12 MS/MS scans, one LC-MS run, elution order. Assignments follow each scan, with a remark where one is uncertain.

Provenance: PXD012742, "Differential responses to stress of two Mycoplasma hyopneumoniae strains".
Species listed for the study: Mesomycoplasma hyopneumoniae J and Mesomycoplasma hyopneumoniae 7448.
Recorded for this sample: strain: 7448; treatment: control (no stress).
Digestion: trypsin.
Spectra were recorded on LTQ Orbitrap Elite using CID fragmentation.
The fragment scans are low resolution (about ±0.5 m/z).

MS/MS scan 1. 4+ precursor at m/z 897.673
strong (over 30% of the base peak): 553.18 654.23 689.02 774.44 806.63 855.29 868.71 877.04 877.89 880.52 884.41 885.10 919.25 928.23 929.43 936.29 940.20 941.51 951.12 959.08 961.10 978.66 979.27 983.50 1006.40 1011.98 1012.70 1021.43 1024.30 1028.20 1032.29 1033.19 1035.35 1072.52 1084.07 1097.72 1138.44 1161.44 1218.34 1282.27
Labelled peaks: {"y4": 553.18, "y5": 654.23, "y8": 1024.30, "b17(2+)": 1033.19, "b21(2+)": 1282.27, "b13(2+) or b19(3+)": 774.44}
Candidate peptides:
1. SRFDQQDQQATKNQQNFQQNQQNQTSQYR picked at isotope +1	long shot, 35%
2. SRFDQQDQQATKNQQN(deam)FQQNQQNQTSQYR	long shot, 10%
3. SRFDQQDQQATKN(deam)QQNFQQNQQNQTSQYR	long shot, 5%
4. SRFDQQDQQATKNQQNFQ(deam)QNQQNQTSQYR	long shot, 5%
The 1 Da shift has two readings: isotope or deamidation.

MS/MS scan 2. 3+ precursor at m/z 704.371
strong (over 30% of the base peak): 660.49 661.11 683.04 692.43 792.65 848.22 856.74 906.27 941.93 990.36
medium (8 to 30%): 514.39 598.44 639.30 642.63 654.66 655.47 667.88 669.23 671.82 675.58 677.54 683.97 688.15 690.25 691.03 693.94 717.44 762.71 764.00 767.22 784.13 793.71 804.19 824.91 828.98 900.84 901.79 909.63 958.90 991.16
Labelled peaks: {"y4": 514.39, "y14(2+)": 856.74, "y15(2+)": 906.27, "y16(2+)": 941.93, "y17(2+)": 990.36, "y17(3+)": 661.11}
Candidate peptides:
1. MPAVQSM(ox)IEHTLN(deam)KKPNR	toss-up, 40%
2. MPAVQSM(ox)IEHTLNKKPNR picked at isotope +1	long shot, 35%
3. MPAVQ(deam)SM(ox)IEHTLNKKPNR	long shot, 10%
The 1 Da shift has two readings: isotope or deamidation.
Protein: Chaperone protein DnaK (dnaK, Q4AAR4) | Residues: 318-335 | Species: Mesomycoplasma hyopneumoniae

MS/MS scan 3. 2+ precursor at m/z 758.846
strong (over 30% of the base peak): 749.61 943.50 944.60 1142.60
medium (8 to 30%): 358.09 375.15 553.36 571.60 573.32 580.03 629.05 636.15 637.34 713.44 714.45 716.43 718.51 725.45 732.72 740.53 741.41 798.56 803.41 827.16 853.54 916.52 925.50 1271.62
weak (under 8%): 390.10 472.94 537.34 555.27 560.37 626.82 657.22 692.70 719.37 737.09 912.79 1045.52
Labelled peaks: {"y5": 553.36, "y6": 716.43, "y7": 803.41, "y8": 916.52, "y9": 1045.52, "y10": 1142.60, "y11": 1271.62, "b3": 375.15, "b6": 714.45, "b3-NH3": 358.09, "a5": 573.32, "prec-H2O(2+)": 749.61}
Candidate peptides:
1. MNQ(deam)PELSYYGTGR	likely, 75%
2. MN(deam)QPELSYYGTGR	long shot, 20%
3. MNQPELSYYGTGR picked at isotope +1	long shot, 5%
Protein: Small ribosomal subunit protein uS9 (rpsI, Q4A938) | Residues: 1-13 | Species: Mesomycoplasma hyopneumoniae

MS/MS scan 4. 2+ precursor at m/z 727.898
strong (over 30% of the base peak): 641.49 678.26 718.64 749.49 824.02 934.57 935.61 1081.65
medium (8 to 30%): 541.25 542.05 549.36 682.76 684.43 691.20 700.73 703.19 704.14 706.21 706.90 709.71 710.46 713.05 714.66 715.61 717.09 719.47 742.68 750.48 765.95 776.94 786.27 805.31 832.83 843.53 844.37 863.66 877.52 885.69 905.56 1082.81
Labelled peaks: {"y5": 549.36, "y6": 678.26, "y7": 749.49, "y8": 877.52, "y9": 934.57, "y10": 1081.65, "y12(2+)": 641.49, "b9": 905.56, "prec-H2O(2+)": 718.64, "y7 isotope": 750.48, "y9 isotope": 935.61, "y10 isotope": 1082.81}
Candidate peptides:
1. ATSIFGKAEFVGAR picked at isotope +1	near certain, 99%
Elemental formula: C66H104N18O19 | Backbone bonds with an ion: 7 of 13 | Protein: Dihydrolipoyl dehydrogenase (pdhD, Q4A9I1) | Residues: 264-277 | Species: Mesomycoplasma hyopneumoniae | Order not shown by the fragments: A1-T2, S3-I4, F10-R14

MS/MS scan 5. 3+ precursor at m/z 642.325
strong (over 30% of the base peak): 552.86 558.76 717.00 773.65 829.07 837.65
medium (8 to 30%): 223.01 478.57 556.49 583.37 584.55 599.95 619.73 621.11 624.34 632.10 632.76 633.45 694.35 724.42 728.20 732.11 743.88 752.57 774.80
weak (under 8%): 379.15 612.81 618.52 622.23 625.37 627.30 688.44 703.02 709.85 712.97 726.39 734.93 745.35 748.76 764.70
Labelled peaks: {"y10(2+)": 556.49, "y11(2+)": 599.95, "y13(2+)": 717.00, "y14(2+)": 773.65, "y15(2+)": 837.65, "y15(3+)": 558.76, "b3": 379.15, "b6": 726.39, "y6-NH3": 688.44, "a2": 223.01, "y8(2+) or y13(3+)": 478.57}
Candidate peptides:
1. SYQLM(ox)SSGVYSFKVSPK picked at isotope +1	very likely, 90%
Elemental formula: C87H134N20O27S | Backbone bonds with an ion: 5 of 16 | Protein: Large ribosomal subunit protein uL23 (rplW, Q4AAE2) | Residues: 16-32 | Species: Mesomycoplasma hyopneumoniae | Order not shown by the fragments: S1-Y2, M5-S6, G8-K17

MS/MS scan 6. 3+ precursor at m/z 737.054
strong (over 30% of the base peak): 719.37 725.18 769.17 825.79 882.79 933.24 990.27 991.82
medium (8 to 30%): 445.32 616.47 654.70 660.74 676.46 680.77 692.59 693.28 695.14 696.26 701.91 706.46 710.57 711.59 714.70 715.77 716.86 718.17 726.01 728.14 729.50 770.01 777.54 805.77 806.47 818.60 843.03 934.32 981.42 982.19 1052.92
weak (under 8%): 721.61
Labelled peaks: {"y5": 616.47, "y6": 729.50, "y12(2+)": 725.18, "y13(2+)": 769.17, "y14(2+)": 825.79, "y15(2+)": 882.79, "y16(2+)": 933.24, "y17(2+)": 990.27, "b4": 445.32}
Candidate peptides:
1. DNNTNLSNYSDKIIMIKPK picked at isotope +1	likely, 65%
2. DNNTNLSN(deam)YSDKIIMIKPK	long shot, 20%
3. DNNTN(deam)LSNYSDKIIMIKPK	long shot, 5%
The 1 Da shift has two readings: isotope or deamidation.
Protein: Putative P216 surface protein (MHJ_0493, Q4A9J2) | Residues: 1416-1434 | Species: Mesomycoplasma hyopneumoniae

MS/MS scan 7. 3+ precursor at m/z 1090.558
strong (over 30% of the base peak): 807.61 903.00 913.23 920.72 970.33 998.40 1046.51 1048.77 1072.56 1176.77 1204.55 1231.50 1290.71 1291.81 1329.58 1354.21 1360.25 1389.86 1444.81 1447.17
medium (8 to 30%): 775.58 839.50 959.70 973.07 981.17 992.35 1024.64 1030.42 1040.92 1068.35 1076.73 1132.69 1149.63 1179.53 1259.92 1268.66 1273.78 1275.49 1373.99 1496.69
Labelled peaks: {"y6": 807.61, "y7": 920.72, "y8": 1048.77, "y9": 1176.77, "y10": 1291.81, "y14(2+)": 839.50, "y15(2+)": 913.23, "y23(2+)": 1354.21, "y25(2+)": 1447.17, "y26(2+)": 1496.69, "y26(3+)": 998.40, "b13": 1444.81, "b24(2+)": 1360.25, "y10-H2O": 1273.78, "y18-H2O(2+)": 1068.35}
Candidate peptides:
1. FEVGEGIQKQNVDFSAEVN(deam)QQIQEFQKK picked at isotope +1	toss-up, 45%
2. FEVGEGIQKQNVDFSAEVNQQIQEFQKK picked at isotope +2	long shot, 25%
3. FEVGEGIQKQNVDFSAEVNQ(deam)QIQEFQKK picked at isotope +1	long shot, 10%
The 1 Da shift has two readings: isotope or deamidation.

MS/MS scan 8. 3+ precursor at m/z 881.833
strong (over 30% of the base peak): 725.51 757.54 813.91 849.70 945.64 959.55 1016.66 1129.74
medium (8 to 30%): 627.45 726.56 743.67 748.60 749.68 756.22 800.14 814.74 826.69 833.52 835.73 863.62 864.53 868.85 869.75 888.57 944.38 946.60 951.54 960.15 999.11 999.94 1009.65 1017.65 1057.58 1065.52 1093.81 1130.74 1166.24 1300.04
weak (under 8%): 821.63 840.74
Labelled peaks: {"y6": 725.51, "y7": 888.57, "y8": 945.64, "y9": 1016.66, "y10": 1129.74, "y17(2+)": 944.38, "y20(2+)": 1093.81, "b6": 627.45, "b14(2+)": 757.54, "b15(2+)": 813.91, "b16(2+)": 849.70, "b18(2+)": 959.55, "b14-H2O(2+)": 748.60, "b16-H2O(2+)": 840.74, "b19-H2O(2+)": 999.11, "y6 isotope": 726.56, "y8 isotope": 946.60, "y9 isotope": 1017.65, "y10 isotope": 1130.74}
Candidate peptides:
1. SIQKGLEEKMQAGILAGYPLINLR picked at isotope +1	very likely, 90%
Elemental formula: C118H200N32O34S | Backbone bonds with an ion: 8 of 23 | Protein: Elongation factor G (fusA, Q4AAQ6) | Residues: 537-560 | Species: Mesomycoplasma hyopneumoniae | Order not shown by the fragments: S1-K4, G5-L6, E8-I14, P19-R24

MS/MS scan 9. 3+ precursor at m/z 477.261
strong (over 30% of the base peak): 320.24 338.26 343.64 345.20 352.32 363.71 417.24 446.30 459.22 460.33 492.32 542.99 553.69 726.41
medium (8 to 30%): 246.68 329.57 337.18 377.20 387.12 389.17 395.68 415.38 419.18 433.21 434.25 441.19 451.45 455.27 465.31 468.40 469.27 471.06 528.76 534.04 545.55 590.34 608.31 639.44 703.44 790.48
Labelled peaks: {"y3": 345.20, "y4": 492.32, "y4(2+)": 246.68, "y5": 639.44, "y5(2+)": 320.24, "y6": 726.41, "y6(2+)": 363.71, "b5": 590.34, "b6": 703.44, "b6(2+)": 352.32, "b7": 790.48, "b7(2+)": 395.68, "b8(2+)": 469.27, "b9(2+)": 542.99, "b9-H2O(2+)": 534.04, "prec-H2O(3+)": 471.06}
Candidate peptides:
1. AKENFLSFFGLR picked at isotope +1	near certain, 99%
Elemental formula: C68H101N17O17 | Backbone bonds with an ion: 5 of 11 | Protein: PB1 domain-containing protein (MHP7448_0662, Q4A765) | Residues: 424-435 | Species: Mesomycoplasma hyopneumoniae | Order not shown by the fragments: A1-F5, G10-R12

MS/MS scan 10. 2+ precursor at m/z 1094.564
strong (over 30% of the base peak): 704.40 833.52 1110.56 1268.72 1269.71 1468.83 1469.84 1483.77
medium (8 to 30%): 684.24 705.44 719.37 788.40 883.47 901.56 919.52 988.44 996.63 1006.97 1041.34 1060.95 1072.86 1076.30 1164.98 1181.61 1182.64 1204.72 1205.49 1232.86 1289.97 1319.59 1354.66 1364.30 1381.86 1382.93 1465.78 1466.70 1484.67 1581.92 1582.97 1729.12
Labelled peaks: {"y6": 704.40, "y7": 833.52, "y8": 996.63, "y9": 1110.56, "y10": 1181.61, "y11": 1268.72, "y12": 1381.86, "y13": 1468.83, "y14": 1581.92, "y15": 1729.12, "b7": 719.37, "b9": 919.52, "b13": 1354.66, "b14": 1483.77, "b8-H2O": 788.40, "b9-H2O": 901.56, "b10-H2O": 988.44, "b14-H2O": 1465.78, "b14-NH3": 1466.70, "y6 isotope": 705.44, "y10 isotope": 1182.64, "y11 isotope": 1269.71, "y12 isotope": 1382.93, "y13 isotope": 1469.84, "b14 isotope": 1484.67, "y14 isotope": 1582.97}
Candidate peptides:
1. AGTNDFISLSANYEPSFLIK picked at isotope +1	near certain, 99%
Elemental formula: C100H151N23O32 | Backbone bonds with an ion: 10 of 19 | Protein: Adhesin like-protein P146 (MHP7448_0663, Q4A764) | Residues: 269-288 | Species: Mesomycoplasma hyopneumoniae | Order not shown by the fragments: A1-D5, P15-K20

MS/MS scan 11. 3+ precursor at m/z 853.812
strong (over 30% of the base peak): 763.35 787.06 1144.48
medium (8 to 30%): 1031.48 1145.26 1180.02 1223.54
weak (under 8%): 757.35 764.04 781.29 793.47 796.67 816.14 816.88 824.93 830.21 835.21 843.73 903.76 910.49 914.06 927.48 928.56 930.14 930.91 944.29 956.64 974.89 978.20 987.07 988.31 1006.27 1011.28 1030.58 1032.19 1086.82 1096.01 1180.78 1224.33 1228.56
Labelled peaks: {"y9": 1030.58, "y16(2+)": 930.14, "y18(2+)": 1031.48, "y20(2+)": 1144.48, "y20(3+)": 763.35, "y21(2+)": 1180.02, "y21(3+)": 787.06, "y22(2+)": 1223.54, "b9-H2O": 910.49}
Candidate peptides:
1. ISAPESDLDIFVIKTNEELLIAK picked at isotope +1	likely, 65%
2. ISAPESDLDIFVIKTN(deam)EELLIAK	long shot, 25%
The 1 Da shift has two readings: isotope or deamidation.
Protein: Acetate kinase (ackA, Q4A9I0) | Residues: 372-394 | Species: Mesomycoplasma hyopneumoniae

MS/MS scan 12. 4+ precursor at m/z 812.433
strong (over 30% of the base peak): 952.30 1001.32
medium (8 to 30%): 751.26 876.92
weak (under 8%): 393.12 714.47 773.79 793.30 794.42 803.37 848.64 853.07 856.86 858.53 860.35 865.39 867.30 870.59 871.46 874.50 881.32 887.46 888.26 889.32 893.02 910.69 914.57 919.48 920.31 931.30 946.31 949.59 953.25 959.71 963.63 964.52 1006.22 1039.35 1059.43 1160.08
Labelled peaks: {"y16(2+)": 887.46, "y17(2+)": 952.30, "y24(3+)": 876.92, "b3": 393.12, "y9 or y27(3+)": 1001.32}
Candidate peptides:
1. MNFPEPVISQSLEPFSKAEIEKLATALQK picked at isotope +1	long shot, 35%
2. MNFPEPVISQ(deam)SLEPFSKAEIEKLATALQK	long shot, 20%
3. MNFPEPVISQSLEPFSKAEIEKLATALQ(deam)K	long shot, 10%
4. MN(deam)FPEPVISQSLEPFSKAEIEKLATALQK	long shot, 5%
The 1 Da shift has two readings: isotope or deamidation.